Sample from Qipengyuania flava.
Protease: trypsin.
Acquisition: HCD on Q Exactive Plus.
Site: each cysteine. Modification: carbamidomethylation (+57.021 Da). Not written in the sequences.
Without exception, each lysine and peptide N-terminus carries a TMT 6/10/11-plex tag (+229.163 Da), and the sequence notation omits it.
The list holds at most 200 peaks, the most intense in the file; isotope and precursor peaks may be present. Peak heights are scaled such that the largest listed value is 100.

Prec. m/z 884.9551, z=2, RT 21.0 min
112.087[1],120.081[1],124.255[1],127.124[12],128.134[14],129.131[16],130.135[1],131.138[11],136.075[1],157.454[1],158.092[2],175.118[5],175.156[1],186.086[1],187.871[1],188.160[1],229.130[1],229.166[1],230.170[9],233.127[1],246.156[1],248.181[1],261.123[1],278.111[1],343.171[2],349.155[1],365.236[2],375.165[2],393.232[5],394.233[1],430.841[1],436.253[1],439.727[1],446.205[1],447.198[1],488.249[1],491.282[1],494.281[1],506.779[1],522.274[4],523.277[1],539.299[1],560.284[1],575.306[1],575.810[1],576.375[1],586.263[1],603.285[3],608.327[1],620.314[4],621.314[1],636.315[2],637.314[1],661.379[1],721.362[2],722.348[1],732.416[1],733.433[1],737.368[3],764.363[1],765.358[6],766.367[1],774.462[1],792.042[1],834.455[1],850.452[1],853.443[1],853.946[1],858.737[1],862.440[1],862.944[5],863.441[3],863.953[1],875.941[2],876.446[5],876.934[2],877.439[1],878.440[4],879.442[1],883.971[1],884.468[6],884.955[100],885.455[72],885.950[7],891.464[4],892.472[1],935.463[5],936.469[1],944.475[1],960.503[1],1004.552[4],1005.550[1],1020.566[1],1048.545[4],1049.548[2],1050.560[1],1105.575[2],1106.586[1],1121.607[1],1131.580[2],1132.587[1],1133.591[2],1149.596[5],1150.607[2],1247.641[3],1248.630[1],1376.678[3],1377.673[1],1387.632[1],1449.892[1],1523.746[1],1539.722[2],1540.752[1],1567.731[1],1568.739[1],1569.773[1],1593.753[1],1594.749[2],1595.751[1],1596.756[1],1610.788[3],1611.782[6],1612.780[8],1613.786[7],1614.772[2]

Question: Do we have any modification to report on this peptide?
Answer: No.

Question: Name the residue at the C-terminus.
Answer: It is arginine (R).

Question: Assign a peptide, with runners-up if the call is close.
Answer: YENELGLTPYNAR (prob. 0.99)

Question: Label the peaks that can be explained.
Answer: 884.96 precursor^2+, 885.46 precursor^2+ isotope, 129.13 tag reporter, 128.13 tag reporter, 127.12 tag reporter, 131.14 tag reporter, 230.17 intact tag, 885.95 precursor^2+ 2nd isotope, 765.36 b4, 1149.60 b8, 175.12 y1, 935.46 b6, 393.23 b1, 876.45 precursor-NH3^2+, 620.31 y5, 891.46 y8, 522.27 b2, 1004.55 y9, 878.44 b5, 1048.55 b7, 603.29 y5-NH3, 1247.64 y11, 737.37 a4, 1376.68 y12, 875.94 precursor-H2O^2+, 636.32 b3, 365.24 a1, 343.17 y3-NH3, 721.36 y6, 1131.58 b8-H2O, 1133.59 y10, 375.17 int PYN, 1150.61 b8 isotope, 1049.55 b7 isotope, 158.09 y1-NH3, 130.14 tag reporter, 936.47 b6 isotope, 246.16 y2, 112.09 imm(R-NH3), 233.13 int PY-CO, 766.37 b4 isotope, 494.28 a2, 1377.67 y12 isotope, 879.44 b5 isotope, 1005.55 y9 isotope, 446.21 int PYNA, 892.47 y8 isotope, 261.12 int PY, 637.31 b3 isotope, 523.28 b2 isotope, 136.08 imm(Y), 850.45 a5, 1132.59 b8-H2O isotope, 186.09 int NA, 608.33 a3, 621.31 y5 isotope, 1523.75 b11, 394.23 b1 isotope, 229.13 y2-NH3, 1121.61 a8, 1050.56 b7 2nd isotope, 278.11 int YN

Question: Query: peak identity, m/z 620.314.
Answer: The signal at m/z 620.314 is annotated y5: the last 5 residues (PYNAR), charge 1+.

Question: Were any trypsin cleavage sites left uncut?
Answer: Missed cleavages: none.

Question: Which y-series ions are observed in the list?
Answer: y1, y2, y5, y6, y8, y9, y10, y11 and y12.